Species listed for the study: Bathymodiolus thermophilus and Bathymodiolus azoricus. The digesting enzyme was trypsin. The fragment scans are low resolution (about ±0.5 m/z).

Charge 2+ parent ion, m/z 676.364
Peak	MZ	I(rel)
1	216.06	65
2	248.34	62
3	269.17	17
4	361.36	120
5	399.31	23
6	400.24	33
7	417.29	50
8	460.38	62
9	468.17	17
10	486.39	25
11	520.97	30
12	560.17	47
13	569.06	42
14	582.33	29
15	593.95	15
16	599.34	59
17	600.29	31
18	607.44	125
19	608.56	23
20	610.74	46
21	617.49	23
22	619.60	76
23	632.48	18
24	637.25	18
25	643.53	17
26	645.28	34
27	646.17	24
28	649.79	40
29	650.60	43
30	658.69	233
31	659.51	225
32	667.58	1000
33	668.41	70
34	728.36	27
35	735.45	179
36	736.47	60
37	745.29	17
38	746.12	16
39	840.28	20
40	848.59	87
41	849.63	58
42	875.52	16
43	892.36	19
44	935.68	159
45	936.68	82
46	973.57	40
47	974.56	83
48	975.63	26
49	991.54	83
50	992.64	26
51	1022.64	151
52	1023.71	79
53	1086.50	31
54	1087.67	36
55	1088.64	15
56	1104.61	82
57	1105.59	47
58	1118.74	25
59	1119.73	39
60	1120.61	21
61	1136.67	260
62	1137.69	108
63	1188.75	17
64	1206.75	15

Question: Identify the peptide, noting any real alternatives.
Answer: NTNSSIQFVITK
Confidence: 99%

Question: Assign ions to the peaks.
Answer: 667.58 = precursor-H2O(2+), 1136.67 = y10, 735.45 = y6, 935.68 = y8, 1022.64 = y9, 607.44 = y5, 361.36 = y3, 1137.69 = y10 13C, 848.59 = y7, 974.56 = b9-NH3, 991.54 = b9, 936.68 = y8 13C, 1104.61 = b10, 1023.71 = y9 13C, 619.60 = y11(2+), 216.06 = b2, 460.38 = y4, 248.34 = y2, 736.47 = y6 13C, 599.34 = b6-H2O, 849.63 = y7 13C, 417.29 = b4, 1105.59 = b10 13C, 569.06 = y10(2+), 973.57 = b9-H2O, 1119.73 = y10-NH3, 1087.67 = b10-NH3, 400.24 = b4-NH3, 728.36 = b7-NH3, 992.64 = b9 13C, 975.63 = b9-NH3 13C, 486.39 = b5-H2O, 1118.74 = y10-H2O, 617.49 = b6, 399.31 = b4-H2O, 608.56 = y5 13C, 1120.61 = y10-NH3 13C, 1088.64 = b10-NH3 13C